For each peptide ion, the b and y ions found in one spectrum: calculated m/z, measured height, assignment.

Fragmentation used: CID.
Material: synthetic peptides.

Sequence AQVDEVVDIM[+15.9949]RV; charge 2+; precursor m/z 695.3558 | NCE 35
[649.334, 100] <y5>,[748.402, 85] <y6>,[636.816, 57] <b11^2>,[741.378, 40] <b7>,[1091.540, 39] <y9>,
[642.309, 37] <b6>,[1190.609, 35] <y10>,[847.471, 32] <y7>,[421.223, 30] <y3>,[534.307, 27] <y4>,
[969.489, 17] <b9>,[976.513, 16] <y8>,[543.241, 15] <b5>,[856.405, 15] <b8>,[299.171, 10] <b3>,
[274.187, 10] <y2>,[1116.524, 9] <b10>,[595.808, 9] <y10^2>,[414.198, 6] <b4>,[200.103, 4] <b2>,
[659.837, 3] <y11^2>,[488.760, 1] <y8^2>,[374.705, 1] <y6^2>,[546.274, 1] <y9^2>,[1272.625, 1] <b11>,
[424.239, 1] <y7^2>

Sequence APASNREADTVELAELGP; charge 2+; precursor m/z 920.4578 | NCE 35
[777.873, 100] <b15^2>,[862.926, 88] <b17^2>,[834.415, 76] <b16^2>,[1112.533, 26] <b11>,[1354.660, 21] <b13>,
[1425.697, 18] <b14>,[677.833, 18] <b13^2>,[827.451, 17] <y8>,[1241.576, 16] <b12>,[797.390, 13] <b8>,
[1554.740, 12] <b15>,[713.352, 12] <b14^2>,[728.383, 11] <y7>,[726.353, 10] <b7>,[621.291, 7] <b12^2>,
[1013.465, 7] <b10>,[912.417, 5] <b9>,[415.219, 4] <y4>,[486.256, 4] <y5>,[599.340, 3] <y6>,
[1667.823, 2] <b16>,[597.310, 2] <b6>,[286.176, 2] <y3>,[836.413, 2] <y16^2>,[1114.563, 2] <y11>,
[757.378, 1] <y14^2>,[700.357, 1] <y13^2>,[928.499, 1] <y9>,[1243.605, 1] <y12>,[1724.845, 1] <b17>,
[1399.706, 1] <y13>,[1600.781, 1] <y15>,[1043.526, 1] <y10>,[1513.749, 1] <y14>,[441.209, 1] <b5>,
[1671.818, 1] <y16>,[327.166, 1] <b4>

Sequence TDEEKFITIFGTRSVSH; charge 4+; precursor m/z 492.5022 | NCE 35
[552.793, 100] <y10^2>,[445.728, 96] <y8^2>,[622.651, 43] <y16^3>,[584.309, 28] <y15^3>,[502.270, 26] <y9^2>,
[372.193, 21] <y7^2>,[541.295, 17] <y14^3>,[609.336, 16] <y11^2>,[750.330, 15] <b6>,[475.167, 14] <b4>,
[217.082, 12] <b2>,[432.211, 9] <b7^2>,[455.582, 9] <y12^3>,[156.077, 8] <y1>,[368.865, 8] <y10^3>,
[604.644, 7] <b16^3>,[603.262, 7] <b5>,[406.559, 6] <y11^3>,[539.277, 6] <b9^2>,[863.415, 6] <b7>,
[682.870, 5] <y12^2>,[498.281, 5] <y13^3>,[335.182, 5] <y9^3>,[964.462, 4] <b8>,[429.209, 4] <y4>,
[342.177, 4] <y3>,[243.109, 4] <y2>,[743.379, 4] <y7>,[746.917, 4] <y13^2>,[513.600, 4] <b13^3>,
[346.124, 3] <b3>,[297.487, 3] <y8^3>,[612.811, 3] <b10^2>,[215.108, 3] <y4^2>,[375.669, 3] <b6^2>,
[890.448, 3] <y8>,[343.683, 2] <y6^2>,[542.611, 2] <b14^3>,[293.159, 1] <y5^2>,[641.322, 1] <b11^2>,
[229.458, 1] <y6^3>,[686.358, 1] <y6>,[1077.546, 1] <b9>,[813.412, 1] <b14^2>,[811.438, 1] <y14^2>,
[248.465, 1] <y7^3>,[1104.580, 1] <y10>,[302.135, 1] <b5^2>,[933.473, 1] <y16^2>,[1224.615, 1] <b10>,
[195.775, 1] <y5^3>

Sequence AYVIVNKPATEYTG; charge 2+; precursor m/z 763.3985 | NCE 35
[725.882, 100] <b13^2>,[1186.647, 36] <b11>,[738.330, 31] <y7>,[980.468, 28] <y9>,[546.329, 27] <b5>,
[675.359, 22] <b12^2>,[1079.537, 20] <y10>,[593.827, 19] <b11^2>,[788.466, 18] <b7>,[660.372, 17] <b6>,
[334.176, 15] <b3>,[447.260, 14] <b4>,[1349.710, 13] <b12>,[866.425, 12] <y8>,[1057.604, 12] <b10>,
[956.556, 9] <b9>,[1192.621, 9] <y11>,[340.150, 9] <y3>,[646.348, 6] <y12^2>,[570.241, 5] <y5>,
[235.108, 3] <b2>,[469.193, 3] <y4>,[596.814, 2] <y11^2>,[641.278, 1] <y6>,[1291.689, 1] <y12>,
[529.306, 1] <b10^2>,[478.782, 1] <b9^2>,[443.263, 1] <b8^2>,[885.519, 1] <b8>,[394.737, 1] <b7^2>,
[540.272, 1] <y10^2>,[490.738, 1] <y9^2>

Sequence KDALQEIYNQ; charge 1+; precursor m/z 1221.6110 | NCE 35
[961.499, 100] <b8>,[1075.542, 89] <b9>,[798.436, 86] <b7>,[685.352, 23] <b6>,[1093.516, 14] <y9>,
[556.309, 10] <b5>,[978.489, 6] <y8>,[794.368, 5] <y6>,[537.267, 4] <y4>,[428.250, 3] <b4>,
[907.452, 3] <y7>,[424.183, 2] <y3>,[666.309, 1] <y5>

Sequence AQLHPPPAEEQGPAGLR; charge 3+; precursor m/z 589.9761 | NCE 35
[570.336, 100] <y6>,[513.314, 63] <y5>,[535.767, 41] <b10^2>,[628.307, 40] <b12^2>,[471.246, 28] <b9^2>,
[698.394, 26] <y7>,[599.796, 23] <b11^2>,[941.484, 20] <b9>,[345.224, 16] <y3>,[514.262, 16] <y10^2>,
[812.441, 15] <b8>,[712.352, 13] <b14^2>,[450.246, 13] <b4>,[797.405, 11] <b16^2>,[659.841, 11] <y13^2>,
[257.161, 11] <y5^2>,[1070.526, 9] <b10>,[784.913, 9] <y15^2>,[349.701, 8] <y7^2>,[827.437, 8] <y8>,
[414.222, 7] <y8^2>,[416.262, 6] <y4>,[478.743, 6] <y9^2>,[406.724, 5] <b8^2>,[741.404, 5] <b7>,
[285.672, 5] <y6^2>,[1255.607, 4] <b12>,[562.788, 3] <y11^2>,[611.315, 3] <y12^2>,[740.863, 3] <b15^2>,
[288.203, 3] <y2>,[728.371, 3] <y14^2>,[200.103, 3] <b2>,[371.206, 3] <b7^2>,[175.119, 2] <y1>,
[956.480, 2] <y9>,[644.352, 2] <b6>,[313.187, 2] <b3>,[547.299, 1] <b5>,[1198.585, 1] <b11>,
[676.833, 1] <b13^2>,[1027.517, 1] <y10>,[322.679, 1] <b6^2>,[208.634, 1] <y4^2>,[274.153, 1] <b5^2>,
[173.116, 1] <y3^2>,[1318.675, 1] <y13>

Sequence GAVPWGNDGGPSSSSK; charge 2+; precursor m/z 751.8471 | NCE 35
[638.284, 100] <y13^2>,[1275.560, 8] <y13>,[687.818, 4] <y14^2>,[992.428, 3] <y11>,[706.337, 3] <y8>,
[935.406, 1] <y10>,[821.364, 1] <y9>,[592.294, 1] <y6>,[511.266, 1] <b5>,[1178.507, 1] <y12>,
[568.288, 1] <b6>,[1182.517, 1] <b13>,[911.401, 1] <b10>,[649.315, 1] <y7>,[797.358, 1] <b8>,
[1095.485, 1] <b12>,[321.177, 1] <y3>,[723.336, 1] <y15^2>,[682.331, 1] <b7>,[408.209, 1] <y4>,
[228.134, 1] <b3>,[589.757, 1] <y12^2>,[325.187, 1] <b4>,[854.379, 1] <b9>,[495.241, 1] <y5>,
[1269.549, 1] <b14>,[1356.582, 1] <b15>,[234.145, 1] <y2>,[1008.453, 1] <b11>,[1374.628, 1] <y14>,
[496.718, 1] <y11^2>,[468.207, 1] <y10^2>,[353.672, 1] <y8^2>,[411.185, 1] <y9^2>

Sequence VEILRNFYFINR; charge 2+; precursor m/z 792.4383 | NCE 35
[678.383, 100] <y10^2>,[973.489, 60] <y7>,[1182.631, 37] <b9>,[1035.562, 28] <b8>,[1409.758, 27] <b11>,
[712.378, 27] <y5>,[859.446, 24] <y6>,[549.314, 21] <y4>,[1295.715, 20] <b10>,[611.388, 15] <b5>,
[872.499, 12] <b7>,[725.430, 10] <b6>,[342.202, 8] <b3>,[402.246, 7] <y3>,[229.118, 5] <b2>,
[289.162, 5] <y2>,[565.299, 3] <y8^2>,[455.286, 2] <b4>,[742.904, 2] <y11^2>,[648.361, 2] <b10^2>,
[705.382, 1] <b11^2>,[518.285, 1] <b8^2>,[1129.590, 1] <y8>,[591.819, 1] <b9^2>,[436.753, 1] <b7^2>,
[1242.674, 1] <y9>,[363.219, 1] <b6^2>,[430.227, 1] <y6^2>,[1355.758, 1] <y10>,[1484.801, 1] <y11>